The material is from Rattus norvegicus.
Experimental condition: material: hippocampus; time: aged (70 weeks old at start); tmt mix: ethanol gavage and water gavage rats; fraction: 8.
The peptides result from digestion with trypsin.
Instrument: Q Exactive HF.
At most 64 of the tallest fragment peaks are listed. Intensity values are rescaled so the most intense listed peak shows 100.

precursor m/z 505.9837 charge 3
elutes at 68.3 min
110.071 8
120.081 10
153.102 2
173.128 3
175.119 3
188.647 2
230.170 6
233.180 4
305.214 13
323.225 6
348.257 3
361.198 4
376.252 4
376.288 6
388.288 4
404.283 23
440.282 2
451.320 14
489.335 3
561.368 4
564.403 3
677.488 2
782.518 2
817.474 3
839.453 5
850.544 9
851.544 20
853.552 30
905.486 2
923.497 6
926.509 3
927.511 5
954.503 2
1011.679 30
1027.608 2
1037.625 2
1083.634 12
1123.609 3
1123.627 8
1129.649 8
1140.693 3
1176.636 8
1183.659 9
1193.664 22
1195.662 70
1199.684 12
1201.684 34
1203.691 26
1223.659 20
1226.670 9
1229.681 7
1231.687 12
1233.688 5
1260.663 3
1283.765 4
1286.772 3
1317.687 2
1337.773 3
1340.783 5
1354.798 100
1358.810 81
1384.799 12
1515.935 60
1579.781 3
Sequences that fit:
1. [TMTpro]-AIQAELLK[TMTpro] plus a sodium ion in place of a proton (+21.982 Da), site not determined (0.40)
2. something else (0.60)
Neutral mass: 1514.929 Da
Peak assignments: whole tag = 305.214, a(1)+ = 348.257, b(1)+ = 376.252, y(1)+ = 451.320, b(2)+ = 489.335, y(2)+ = 564.403, y(3)+ = 677.488, b(5)+ = 839.453, y(6)+ = 1027.608, y(7)+ = 1140.693, p+ = 1515.935